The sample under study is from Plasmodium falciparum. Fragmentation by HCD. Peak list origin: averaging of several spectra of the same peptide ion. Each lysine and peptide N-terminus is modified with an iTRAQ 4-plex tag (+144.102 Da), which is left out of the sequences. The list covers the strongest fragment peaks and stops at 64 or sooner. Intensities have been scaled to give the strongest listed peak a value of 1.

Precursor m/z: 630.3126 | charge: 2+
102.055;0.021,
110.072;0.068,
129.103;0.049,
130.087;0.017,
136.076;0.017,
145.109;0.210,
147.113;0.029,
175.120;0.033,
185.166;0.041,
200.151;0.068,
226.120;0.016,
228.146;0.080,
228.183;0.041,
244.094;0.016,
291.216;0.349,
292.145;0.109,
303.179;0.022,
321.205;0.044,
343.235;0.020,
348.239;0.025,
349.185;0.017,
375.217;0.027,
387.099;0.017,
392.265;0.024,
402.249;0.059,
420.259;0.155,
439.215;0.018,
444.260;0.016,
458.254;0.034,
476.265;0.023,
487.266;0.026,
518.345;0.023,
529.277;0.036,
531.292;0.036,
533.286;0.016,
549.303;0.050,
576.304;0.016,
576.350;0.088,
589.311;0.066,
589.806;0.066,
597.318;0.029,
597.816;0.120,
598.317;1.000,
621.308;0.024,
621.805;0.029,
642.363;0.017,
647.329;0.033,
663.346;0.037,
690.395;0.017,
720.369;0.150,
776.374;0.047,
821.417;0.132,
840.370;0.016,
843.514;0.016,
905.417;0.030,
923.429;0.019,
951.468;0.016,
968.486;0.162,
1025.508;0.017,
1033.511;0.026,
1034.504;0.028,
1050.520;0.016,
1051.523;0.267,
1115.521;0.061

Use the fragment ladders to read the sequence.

From precursor m/z 630.3126 and charge 2+, the neutral mass comes to 1258.611 Da.

y-ion series, C-terminus onward, starting at 19.018 (water plus a proton):
y1 291.216: +272.198 = K(+144.10)
y2 420.259: +129.043 = E
y3 549.303: +129.044 = E
y4 663.346: +114.043 = N
y5 720.369: +57.023 = G
y6 821.417: +101.048 = T
y7 968.486: +147.069 = F
What is left from the last y ion to MH+: 291.13 = M(+15.99) with the terminal +144.10

Beginning at a proton (1.007), read the b ions from the N-terminus:
b1 292.145: +291.138 = M(+15.99) with the terminal +144.10
b2 439.215: +147.070 = F
b 840.370: +401.155 = an unread stretch
How far from the last b ion to MH+ minus water? 401.24 = maybe E + K(+144.10); order not shown

The matched peptide reads M[Oxidation]FTGNEEK and has a calculated mass of 1258.611 Da.

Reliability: 99%
Ions assigned:
102.055,imm. E
145.109,whole tag
291.216,y1
292.145,b1
375.217,b2-CH4SO
402.249,y2-H2O
420.259,y2
439.215,b2
476.265,b3-CH4SO
531.292,y3-H2O
533.286,b4-CH4SO
549.303,y3
598.317,precursor-CH4SO 2+
621.308,precursor-H2O 2+
621.805,precursor-NH3 2+
647.329,b5-CH4SO
663.346,y4
720.369,y5
776.374,b6-CH4SO
821.417,y6
840.370,b6
905.417,b7-CH4SO
968.486,y7